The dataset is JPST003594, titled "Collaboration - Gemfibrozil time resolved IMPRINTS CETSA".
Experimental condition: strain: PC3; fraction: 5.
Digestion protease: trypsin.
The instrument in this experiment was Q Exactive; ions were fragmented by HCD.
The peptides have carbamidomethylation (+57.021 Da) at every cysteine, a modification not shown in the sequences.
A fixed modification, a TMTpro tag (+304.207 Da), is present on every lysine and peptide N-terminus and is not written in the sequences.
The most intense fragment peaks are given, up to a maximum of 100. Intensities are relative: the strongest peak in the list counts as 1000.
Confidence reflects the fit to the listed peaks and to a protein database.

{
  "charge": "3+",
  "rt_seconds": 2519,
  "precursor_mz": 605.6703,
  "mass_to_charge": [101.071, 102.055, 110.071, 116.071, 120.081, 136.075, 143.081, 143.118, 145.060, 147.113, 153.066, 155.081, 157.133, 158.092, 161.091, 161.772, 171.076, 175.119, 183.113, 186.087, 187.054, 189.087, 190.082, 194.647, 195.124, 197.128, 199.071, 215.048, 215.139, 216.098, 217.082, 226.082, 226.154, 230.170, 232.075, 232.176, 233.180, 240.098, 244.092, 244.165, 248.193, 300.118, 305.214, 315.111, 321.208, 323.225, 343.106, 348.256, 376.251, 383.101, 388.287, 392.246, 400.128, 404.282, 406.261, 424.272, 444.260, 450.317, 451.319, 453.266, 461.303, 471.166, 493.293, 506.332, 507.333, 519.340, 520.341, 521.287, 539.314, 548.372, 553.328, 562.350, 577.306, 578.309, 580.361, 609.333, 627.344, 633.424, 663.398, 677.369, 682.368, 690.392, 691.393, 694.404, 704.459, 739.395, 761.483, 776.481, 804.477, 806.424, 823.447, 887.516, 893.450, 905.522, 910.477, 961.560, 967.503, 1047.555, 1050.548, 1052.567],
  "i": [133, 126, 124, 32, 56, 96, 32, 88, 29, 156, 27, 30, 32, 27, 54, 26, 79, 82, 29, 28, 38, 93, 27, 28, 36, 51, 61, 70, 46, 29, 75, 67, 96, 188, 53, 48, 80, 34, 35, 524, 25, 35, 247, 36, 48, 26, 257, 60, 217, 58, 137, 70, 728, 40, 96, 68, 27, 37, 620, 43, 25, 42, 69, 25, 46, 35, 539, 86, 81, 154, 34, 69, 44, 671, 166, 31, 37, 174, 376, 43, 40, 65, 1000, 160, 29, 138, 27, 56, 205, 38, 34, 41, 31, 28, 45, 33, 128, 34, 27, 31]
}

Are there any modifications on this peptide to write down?
No, nothing to report.

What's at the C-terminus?
Lysine (K)

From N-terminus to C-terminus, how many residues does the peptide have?
It has 11 residues.

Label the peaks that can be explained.
451.319 = y1 +K; 580.361 = y2 +E; 694.404 = y3 +N; 823.447 = y4 +E; 910.477 = y5 +S; 392.246 = b1 +S; 521.287 = b2 +E; 578.309 = b3 +G; 691.393 = b4 +L; 804.477 = b5 +I; 905.522 = b6 +T; 562.350 = y2-H2O; 806.424 = y4-NH3; 893.450 = y5-NH3; 887.516 = b6-H2O; 493.293 = a2; 663.398 = a4; 776.481 = a5; 102.055 = imm(E); 305.214 = tag ion

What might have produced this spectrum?
SEGLITSENEK
Match confidence: 0.99

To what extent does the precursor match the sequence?
Expected m/z 605.6712; deviation -1.5 ppm.

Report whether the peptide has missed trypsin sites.
No.

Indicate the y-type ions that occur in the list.
y1, y2, y3, y4 and y5.

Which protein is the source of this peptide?
Tyrosine-protein phosphatase non-receptor type 12 (PTPN12, Q05209), residues 713 to 723.